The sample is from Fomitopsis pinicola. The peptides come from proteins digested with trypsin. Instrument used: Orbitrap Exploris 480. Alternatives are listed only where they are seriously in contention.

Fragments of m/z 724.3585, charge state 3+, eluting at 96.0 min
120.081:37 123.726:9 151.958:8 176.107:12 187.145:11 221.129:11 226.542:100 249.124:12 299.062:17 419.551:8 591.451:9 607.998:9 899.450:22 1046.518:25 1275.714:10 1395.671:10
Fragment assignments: 120.081 -> Imm-F | 221.129 -> a2 | 249.124 -> b2 | 899.450 -> y8 | 1046.518 -> y9
Putative peptide: FTLDSATEFLFGAC(cam)VHSLR
Reliability: toss-up
Precursor neutral mass: 2170.054 Da